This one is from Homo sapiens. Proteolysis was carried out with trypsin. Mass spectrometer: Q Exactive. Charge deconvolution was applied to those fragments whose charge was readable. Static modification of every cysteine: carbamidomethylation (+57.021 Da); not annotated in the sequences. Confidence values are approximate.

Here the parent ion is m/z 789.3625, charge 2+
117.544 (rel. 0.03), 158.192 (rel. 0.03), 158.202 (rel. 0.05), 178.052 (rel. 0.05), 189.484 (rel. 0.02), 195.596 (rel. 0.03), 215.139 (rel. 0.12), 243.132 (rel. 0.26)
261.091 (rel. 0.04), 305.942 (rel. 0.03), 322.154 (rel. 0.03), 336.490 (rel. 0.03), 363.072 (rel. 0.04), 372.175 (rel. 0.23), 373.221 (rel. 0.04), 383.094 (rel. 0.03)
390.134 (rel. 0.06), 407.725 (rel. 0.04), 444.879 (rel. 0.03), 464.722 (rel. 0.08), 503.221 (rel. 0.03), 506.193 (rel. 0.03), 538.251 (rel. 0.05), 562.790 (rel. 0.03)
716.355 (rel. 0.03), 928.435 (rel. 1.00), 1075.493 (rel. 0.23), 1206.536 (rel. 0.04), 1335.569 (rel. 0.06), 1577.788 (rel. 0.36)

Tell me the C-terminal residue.
Arginine, i.e. R.

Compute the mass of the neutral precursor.
1576.710 Da, found by subtracting 1.00728 from the m/z and multiplying the difference by 2.

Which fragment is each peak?
928.435 (y8), 243.132 (b2), 372.175 (b3), 1075.493 (y9), 215.139 (a2), 464.722 (y8²⁺), 1335.569 (y11), 390.134 (int. EEM), 538.251 (y9²⁺), 261.091 (int. EM), 373.221 (y3), 1206.536 (y10), 716.355 (y6), 503.221 (b4)

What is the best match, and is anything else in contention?
1. LEEMFPDEVDTPR (99%)

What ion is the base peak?
The peak at m/z 928.435 belongs to y8, i.e. the last 8 residues (PDEVDTPR), charge 1+.

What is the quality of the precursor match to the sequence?
The theoretical m/z is 789.3612, which gives an error of +1.6 ppm.